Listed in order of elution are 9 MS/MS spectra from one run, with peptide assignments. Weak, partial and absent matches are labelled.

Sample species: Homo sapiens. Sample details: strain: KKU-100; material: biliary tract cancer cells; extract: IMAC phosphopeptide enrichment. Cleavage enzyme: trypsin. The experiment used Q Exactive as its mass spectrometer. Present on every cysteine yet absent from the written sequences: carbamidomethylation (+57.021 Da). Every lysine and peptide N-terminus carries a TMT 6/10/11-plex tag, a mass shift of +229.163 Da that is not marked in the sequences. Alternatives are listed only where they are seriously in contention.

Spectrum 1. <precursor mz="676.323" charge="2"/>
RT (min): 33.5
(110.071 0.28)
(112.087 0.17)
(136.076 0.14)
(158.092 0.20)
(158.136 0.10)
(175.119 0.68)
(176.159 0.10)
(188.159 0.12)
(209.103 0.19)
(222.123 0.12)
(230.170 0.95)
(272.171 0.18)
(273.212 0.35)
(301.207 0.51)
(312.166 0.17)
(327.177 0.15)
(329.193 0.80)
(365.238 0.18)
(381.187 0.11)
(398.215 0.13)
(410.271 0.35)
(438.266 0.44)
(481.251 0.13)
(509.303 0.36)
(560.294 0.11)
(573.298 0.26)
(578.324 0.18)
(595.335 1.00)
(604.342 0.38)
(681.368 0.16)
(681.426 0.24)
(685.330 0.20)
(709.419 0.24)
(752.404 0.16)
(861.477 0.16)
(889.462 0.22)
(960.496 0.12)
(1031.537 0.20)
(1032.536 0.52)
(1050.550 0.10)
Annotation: 230.170: intact tag | 329.193: y3 | 175.119: y1 | 301.207: b1 | 438.266: b2 | 509.303: b3 | 273.212: a1 | 410.271: a2 | 110.071: imm H | 709.419: b5 | 681.426: a5 | 158.092: y1-NH3 | 209.103: HA internal | 578.324: b4-H2O | 112.087: imm R-NH3 | 312.166: y3-NH3 | 398.215: y4-H3PO4
First choice: AHASLM[Oxidation]S[Phospho]PGR - 0.98
Chemical formula: C50[13C]4H92N16[15N]O19PS
Monoisotopic mass: 1350.6318 Da
Matched intensity: 56%
From protein: Protein NPAT (NPAT, Q14207)
Taxon: Homo sapiens

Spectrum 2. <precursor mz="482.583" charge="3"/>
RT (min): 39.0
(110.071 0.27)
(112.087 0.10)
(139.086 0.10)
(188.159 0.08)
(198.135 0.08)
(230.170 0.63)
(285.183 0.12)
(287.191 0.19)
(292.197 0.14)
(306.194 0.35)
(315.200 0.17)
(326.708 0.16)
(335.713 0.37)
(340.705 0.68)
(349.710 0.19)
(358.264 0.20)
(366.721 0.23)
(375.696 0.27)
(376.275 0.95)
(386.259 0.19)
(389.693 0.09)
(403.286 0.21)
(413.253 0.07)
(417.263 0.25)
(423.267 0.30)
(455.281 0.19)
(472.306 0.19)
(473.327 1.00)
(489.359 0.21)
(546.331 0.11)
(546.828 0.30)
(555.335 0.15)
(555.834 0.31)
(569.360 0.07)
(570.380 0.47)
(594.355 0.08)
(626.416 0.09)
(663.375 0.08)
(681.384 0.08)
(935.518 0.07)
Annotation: 473.327: y2 | 376.275: y1 | 230.170: intact tag | 570.380: y3 | 306.194: b4-H3PO4(2+) | 358.264: a2 | 455.281: b3-H3PO4 | 386.259: b2 | 287.191: b1 | 112.087: imm R-NH3 | 389.693: b5-H3PO4(2+)
First choice: GVS[Phospho]RS[Phospho]PPK - 0.99
Chemical formula: C51[13C]8H104N14[15N]2O21P2
Monoisotopic mass: 1444.7246 Da
Matched intensity: 45%
From protein: Smad nuclear-interacting protein 1 (SNIP1, Q8TAD8)
Taxon: Homo sapiens

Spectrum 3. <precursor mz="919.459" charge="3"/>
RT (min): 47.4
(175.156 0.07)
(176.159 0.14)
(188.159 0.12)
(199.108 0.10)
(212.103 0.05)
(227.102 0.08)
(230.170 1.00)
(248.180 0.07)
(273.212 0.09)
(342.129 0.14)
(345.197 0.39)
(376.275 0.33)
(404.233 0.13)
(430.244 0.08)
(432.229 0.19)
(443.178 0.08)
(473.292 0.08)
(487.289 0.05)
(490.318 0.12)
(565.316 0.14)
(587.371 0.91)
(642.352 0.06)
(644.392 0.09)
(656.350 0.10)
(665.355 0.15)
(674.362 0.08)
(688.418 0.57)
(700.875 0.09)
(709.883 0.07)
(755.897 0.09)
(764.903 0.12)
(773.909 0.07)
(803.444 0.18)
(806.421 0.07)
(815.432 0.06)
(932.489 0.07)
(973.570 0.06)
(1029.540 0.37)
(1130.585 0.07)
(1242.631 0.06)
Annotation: 230.170: intact tag | 587.371: y3 | 688.418: y4 | 345.197: b1 | 1029.540: y7 | 376.275: y1 | 432.229: b2 | 803.444: y5 | 342.129: PED internal | 565.316: b7-H3PO4(2+) | 404.233: a2 | 764.903: b11-H3PO4(2+) | 490.318: y2 | 199.108: TP internal | 700.875: b10-H3PO4(2+) | 443.178: TPED internal | 473.292: y2-NH3 | 227.102: PE internal | 932.489: y6 | 1130.585: y8 | 973.570: b5 | 815.432: b12-H3PO4(2+) | 212.103: PN internal | 487.289: b5(2+)
First choice: DSPSKSS[Phospho]AEAQTPEDTPNK - 0.65; or DSPSKS[Phospho]SAEAQTPEDTPNK - 0.30
The peaks do not settle the modification site.
From protein: Trans-Golgi network integral membrane protein 2 (TGOLN2, O43493)
Taxon: Homo sapiens

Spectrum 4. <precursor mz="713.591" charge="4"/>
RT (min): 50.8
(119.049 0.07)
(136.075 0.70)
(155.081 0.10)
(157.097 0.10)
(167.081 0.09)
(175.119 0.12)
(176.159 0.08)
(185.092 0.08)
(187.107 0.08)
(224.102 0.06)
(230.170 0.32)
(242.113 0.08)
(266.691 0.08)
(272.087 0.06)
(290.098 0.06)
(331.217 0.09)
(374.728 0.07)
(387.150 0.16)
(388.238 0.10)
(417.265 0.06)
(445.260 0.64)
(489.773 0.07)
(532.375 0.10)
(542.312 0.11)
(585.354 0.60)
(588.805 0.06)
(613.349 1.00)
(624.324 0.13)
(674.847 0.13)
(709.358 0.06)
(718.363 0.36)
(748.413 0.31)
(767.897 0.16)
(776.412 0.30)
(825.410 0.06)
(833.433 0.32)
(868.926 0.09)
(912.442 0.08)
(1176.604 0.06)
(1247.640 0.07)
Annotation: 613.349: b5 | 136.075: imm Y | 445.260: b3 | 585.354: a5 | 718.363: y11-H3PO4(2+) | 833.433: b7 | 230.170: intact tag | 748.413: a6 | 776.412: b6 | 767.897: y12-H3PO4(2+) | 387.150: PSSD internal | 624.324: y9-H3PO4(2+) | 674.847: y10-H3PO4(2+) | 175.119: y1 | 542.312: b4 | 157.097: PS-CO internal | 388.238: b2 | 155.081: GP internal | 532.375: y2 | 868.926: y14-H3PO4(2+) | 331.217: b1 | 167.081: PS-H2O internal | 266.691: y2(2+) | 912.442: y15-H3PO4(2+) | 185.092: PS internal | 242.113: GPS internal | 187.107: VS internal | 489.773: y6(2+) | 1247.640: y9-H3PO4 | 374.728: y4(2+) | 825.410: y13-H3PO4(2+) | 224.102: GPS-H2O internal | 272.087: SSD-H2O internal | 1176.604: y8-H3PO4 | 417.265: a3 | 588.805: y8-H3PO4(2+) | 290.098: SSD internal
First choice: TGGPAYGPSSDVSTAS[Phospho]ETESEKR - 0.85; or TGGPAYGPSSDVSTASET[Phospho]ESEKR - 0.10
The peaks do not settle the modification site.
Chemical formula: C110[13C]8H190N29[15N]2O48P
Monoisotopic mass: 2850.3326 Da
Matched intensity: 97%
From protein: RNA-binding protein FXR2 (FXR2, P51116)
Taxon: Homo sapiens

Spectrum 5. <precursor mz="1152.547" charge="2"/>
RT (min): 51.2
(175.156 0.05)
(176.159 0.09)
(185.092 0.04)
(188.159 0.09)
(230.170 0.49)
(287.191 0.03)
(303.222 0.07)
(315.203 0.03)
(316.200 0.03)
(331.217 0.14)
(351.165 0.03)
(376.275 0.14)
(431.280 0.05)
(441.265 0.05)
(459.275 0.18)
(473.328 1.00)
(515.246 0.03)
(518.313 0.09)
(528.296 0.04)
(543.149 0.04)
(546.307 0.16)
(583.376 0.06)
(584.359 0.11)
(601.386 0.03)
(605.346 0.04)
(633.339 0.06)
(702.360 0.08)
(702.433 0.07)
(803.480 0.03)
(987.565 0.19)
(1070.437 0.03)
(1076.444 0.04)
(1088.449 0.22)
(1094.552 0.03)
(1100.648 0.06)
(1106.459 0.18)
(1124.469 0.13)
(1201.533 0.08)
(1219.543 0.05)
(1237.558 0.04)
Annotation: 473.328: y2 | 230.170: intact tag | 987.565: y7 | 459.275: b2 | 1106.459: b8-H3PO4 | 546.307: b3 | 331.217: b1 | 376.275: y1 | 584.359: y3-NH3 | 518.313: a3 | 702.360: b5-H3PO4 | 702.433: y4 | 303.222: a1 | 583.376: y3-H2O | 633.339: b4 | 1100.648: y8 | 1219.543: b9-H3PO4 | 431.280: a2 | 441.265: b2-H2O | 185.092: PS internal | 528.296: b3-H2O | 605.346: a4 | 601.386: y3 | 803.480: y5 | 515.246: PSTTQ internal
First choice: TQSSS[Phospho]CEDLPSTTQPK - 0.95
Chemical formula: C86[13C]8H157N22[15N]2O38PS
Monoisotopic mass: 2303.0758 Da
Matched intensity: 78%
From protein: Isoform 3 of Peripheral plasma membrane protein CASK (CASK, O14936-3)
Taxon: Homo sapiens

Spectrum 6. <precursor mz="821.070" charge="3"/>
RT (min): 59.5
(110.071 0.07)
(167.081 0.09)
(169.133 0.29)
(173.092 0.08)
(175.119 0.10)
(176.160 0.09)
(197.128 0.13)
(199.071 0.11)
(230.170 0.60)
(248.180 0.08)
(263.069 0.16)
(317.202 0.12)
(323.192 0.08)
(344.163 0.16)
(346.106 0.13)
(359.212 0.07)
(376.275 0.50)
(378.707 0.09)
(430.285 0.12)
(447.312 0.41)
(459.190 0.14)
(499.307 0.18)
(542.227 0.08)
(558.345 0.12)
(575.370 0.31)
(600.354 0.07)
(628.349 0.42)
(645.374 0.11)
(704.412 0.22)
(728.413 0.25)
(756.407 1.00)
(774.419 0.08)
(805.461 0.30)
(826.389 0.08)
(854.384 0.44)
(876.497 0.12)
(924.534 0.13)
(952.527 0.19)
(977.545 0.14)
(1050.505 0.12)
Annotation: 756.407: b5-H3PO4 | 230.170: intact tag | 376.275: y1 | 854.384: b5 | 628.349: b4-H3PO4 | 447.312: y2 | 575.370: y3 | 805.461: y5 | 169.133: PV-CO internal | 704.412: y4 | 952.527: b7-H3PO4 | 499.307: b3-H3PO4 | 344.163: PVM[Oxidation] internal | 263.069: M[Oxidation]D internal | 977.545: y7 | 459.190: PVM[Oxidation]D internal | 197.128: PV internal | 317.202: b1 | 558.345: y3-NH3 | 876.497: y6 | 1050.505: b7 | 430.285: b2 | 173.092: TA internal | 826.389: a5
First choice: SLS[Phospho]EQPVM[Oxidation]DTATATEQAK - 0.99
Chemical formula: C94[13C]8H172N23[15N]2O40PS
Monoisotopic mass: 2460.1861 Da
Matched intensity: 79%
From protein: Negative elongation factor E (NELFE, P18615)
Taxon: Homo sapiens

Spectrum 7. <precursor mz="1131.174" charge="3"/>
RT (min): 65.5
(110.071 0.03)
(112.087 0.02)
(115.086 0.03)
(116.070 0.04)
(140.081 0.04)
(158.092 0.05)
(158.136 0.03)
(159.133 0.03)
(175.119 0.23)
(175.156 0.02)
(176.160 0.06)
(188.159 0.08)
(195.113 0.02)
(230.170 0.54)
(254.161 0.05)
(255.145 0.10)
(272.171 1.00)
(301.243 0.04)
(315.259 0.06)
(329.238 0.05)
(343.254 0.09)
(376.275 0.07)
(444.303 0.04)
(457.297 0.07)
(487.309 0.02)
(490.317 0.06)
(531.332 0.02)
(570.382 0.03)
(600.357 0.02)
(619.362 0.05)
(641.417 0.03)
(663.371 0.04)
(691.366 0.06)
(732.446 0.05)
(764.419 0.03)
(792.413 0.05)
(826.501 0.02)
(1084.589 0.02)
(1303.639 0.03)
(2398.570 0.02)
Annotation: 272.171: y2 | 230.170: intact tag | 175.119: y1 | 255.145: y2-NH3 | 343.254: b1 | 315.259: a1 | 691.366: b4 | 792.413: b5 | 158.092: y1-NH3 | 254.161: y2-H2O | 663.371: a4 | 444.303: b2 | 1303.639: b10 | 764.419: a5 | 487.309: EK internal | 531.332: b3 | 112.087: imm R-NH3
First choice: LTSCTPGLEDEKEAS[Phospho]ENETDMEDPR - 0.45; or LTSCTPGLEDEKEASENET[Phospho]DMEDPR - 0.40
The peaks do not settle the modification site.
From protein: Nesprin-2 (SYNE2, Q8WXH0)
Taxon: Homo sapiens

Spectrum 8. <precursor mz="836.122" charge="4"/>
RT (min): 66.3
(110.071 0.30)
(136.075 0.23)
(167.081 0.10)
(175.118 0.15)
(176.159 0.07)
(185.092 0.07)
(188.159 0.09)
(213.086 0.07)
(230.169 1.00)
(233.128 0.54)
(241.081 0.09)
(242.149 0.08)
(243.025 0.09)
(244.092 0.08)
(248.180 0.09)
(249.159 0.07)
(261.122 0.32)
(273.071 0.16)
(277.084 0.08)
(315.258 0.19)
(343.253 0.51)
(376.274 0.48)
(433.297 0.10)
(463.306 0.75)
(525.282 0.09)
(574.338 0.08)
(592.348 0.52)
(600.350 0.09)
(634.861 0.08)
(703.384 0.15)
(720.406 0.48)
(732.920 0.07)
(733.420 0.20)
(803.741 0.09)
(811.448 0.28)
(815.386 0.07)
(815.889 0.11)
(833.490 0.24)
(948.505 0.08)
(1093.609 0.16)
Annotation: 230.169: intact tag | 463.306: y2 | 233.128: PY-CO internal | 592.348: y3 | 343.253: b1 | 376.274: y1 | 720.406: y4 | 261.122: PY internal | 110.071: imm H | 811.448: b5 | 833.490: y5 | 136.075: imm Y | 315.258: a1 | 1093.609: y7 | 703.384: y4-NH3 | 525.282: b7(2+) | 242.149: LQ internal | 948.505: b6 | 244.092: QD internal | 574.338: y3-H2O | 277.084: EM[Oxidation] internal
First choice: LPQQDHTT[Phospho]TTDS[Phospho]EM[Oxidation]EEPYLQESK - 0.15; or LPQQDHTTT[Phospho]TDS[Phospho]EM[Oxidation]EEPYLQESK - 0.15; or LPQQDHTTTT[Phospho]DS[Phospho]EM[Oxidation]EEPYLQESK - 0.15; or LPQQDHTT[Phospho]TT[Phospho]DSEM[Oxidation]EEPYLQESK - 0.10
The peaks do not settle the modification site.

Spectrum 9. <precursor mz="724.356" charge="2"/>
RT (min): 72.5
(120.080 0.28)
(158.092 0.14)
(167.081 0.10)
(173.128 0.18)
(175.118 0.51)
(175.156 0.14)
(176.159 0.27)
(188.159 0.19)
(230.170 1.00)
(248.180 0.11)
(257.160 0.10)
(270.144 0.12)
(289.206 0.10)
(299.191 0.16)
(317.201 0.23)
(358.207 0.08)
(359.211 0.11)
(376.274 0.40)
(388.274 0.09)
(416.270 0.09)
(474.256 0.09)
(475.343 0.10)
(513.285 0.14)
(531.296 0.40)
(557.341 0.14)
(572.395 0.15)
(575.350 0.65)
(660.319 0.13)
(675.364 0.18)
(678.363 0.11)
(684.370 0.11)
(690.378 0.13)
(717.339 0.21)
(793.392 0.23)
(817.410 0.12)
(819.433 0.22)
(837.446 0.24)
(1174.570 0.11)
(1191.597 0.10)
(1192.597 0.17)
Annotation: 230.170: intact tag | 175.118: y1 | 531.296: b3 | 120.080: imm F | 793.392: b5 | 317.201: b1 | 819.433: y7-H3PO4 | 675.364: parent-H3PO4(2+) | 557.341: y5-H3PO4 | 158.092: y1-NH3 | 513.285: b3-H2O | 678.363: b4 | 289.206: a1 | 257.160: y2-NH3 | 416.270: b2 | 388.274: a2 | 358.207: y3-NH3
First choice: SVDFDS[Phospho]LTVR - 0.90; or SVDFDSLT[Phospho]VR - 0.05
The peaks do not settle the modification site.
Chemical formula: C57[13C]4H100N14[15N]O23P
Monoisotopic mass: 1446.6959 Da
Matched intensity: 50%
From protein: CD2-associated protein (CD2AP, Q9Y5K6)
Taxon: Homo sapiens